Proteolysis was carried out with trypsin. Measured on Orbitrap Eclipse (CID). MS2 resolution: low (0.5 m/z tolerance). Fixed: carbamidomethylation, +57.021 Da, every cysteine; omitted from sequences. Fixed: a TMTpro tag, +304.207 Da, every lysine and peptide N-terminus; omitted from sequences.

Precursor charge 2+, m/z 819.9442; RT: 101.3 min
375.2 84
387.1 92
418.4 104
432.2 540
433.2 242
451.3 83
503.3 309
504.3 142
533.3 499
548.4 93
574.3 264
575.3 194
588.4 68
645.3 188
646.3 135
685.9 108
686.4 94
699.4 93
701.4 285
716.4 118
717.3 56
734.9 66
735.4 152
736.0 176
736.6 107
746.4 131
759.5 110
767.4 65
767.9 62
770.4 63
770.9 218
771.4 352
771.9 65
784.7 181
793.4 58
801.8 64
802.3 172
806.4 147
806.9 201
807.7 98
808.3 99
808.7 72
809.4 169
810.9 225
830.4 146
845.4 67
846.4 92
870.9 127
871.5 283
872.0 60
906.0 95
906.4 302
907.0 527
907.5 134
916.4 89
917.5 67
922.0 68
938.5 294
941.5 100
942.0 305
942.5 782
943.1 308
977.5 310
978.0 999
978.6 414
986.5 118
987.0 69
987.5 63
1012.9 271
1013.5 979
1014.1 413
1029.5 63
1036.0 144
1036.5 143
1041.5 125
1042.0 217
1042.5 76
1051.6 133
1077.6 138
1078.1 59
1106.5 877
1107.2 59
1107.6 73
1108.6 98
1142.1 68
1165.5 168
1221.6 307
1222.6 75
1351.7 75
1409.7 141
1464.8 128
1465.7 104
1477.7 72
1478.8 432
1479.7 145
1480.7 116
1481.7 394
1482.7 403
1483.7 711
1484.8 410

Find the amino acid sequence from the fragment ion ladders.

Precursor at m/z 819.9442 and 2+, hence neutral mass 1637.874 Da.

y ions read from the C-terminal end; the starting point is water plus a proton (19.018):
y? 588.4: +569.4 = a gap that may be H + K(+304.21) (this step gives no order)
y? 701.4: +113.0 = L/I
y? 830.4: +129.0 = E
y? 1106.5: +276.1 = a gap that may be E + F, or E + M(+15.99), or L/I + Y (this step gives no order)
y? 1221.6: +115.1 = D
Mass difference, last y ion to MH+: 417.3 = L/I with the terminal +304.21

b fragments, read from the N-terminus, starting with one proton (1.007):
b1 418.4: +417.4 = L/I with the terminal +304.21
b2 533.3: +114.9 = D
b4 809.4: +276.1 = a gap that may be E + F, or E + M(+15.99), or L/I + Y (this step gives no order)
b5 938.5: +129.1 = E
b6 1051.6: +113.1 = L/I
b7 1108.6: +57.0 = G
b8 1165.5: +56.9 = G
b9 1351.7: +186.2 = W
b10 1464.8: +113.1 = L/I
From the end of the b ladder to the whole peptide (MH+, less water): 156.1 = R

Partial sequence: LD[276.1]ELGGWLR. Leu and Ile weigh the same, so both are written L.

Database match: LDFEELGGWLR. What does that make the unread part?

Gap 276.1 -> FE (276.111)
The whole peptide comes to 1637.874 Da, against 1637.874 measured.

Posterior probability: 0.99
Ions assigned: 588.4 y(5)+ | 701.4 y(6)+ | 830.4 y(7)+ | 1106.5 y(9)+ | 1221.6 y(10)+ | 418.4 b(1)+ | 533.3 b(2)+ | 809.4 b(4)+ | 938.5 b(5)+ | 1051.6 b(6)+ | 1108.6 b(7)+ | 1165.5 b(8)+ | 1351.7 b(9)+ | 1464.8 b(10)+ | 941.5 y(8)-H2O+ | 810.9 p-H2O++ | 1222.6 y(10)+ isotope | 1465.7 b(10)+ isotope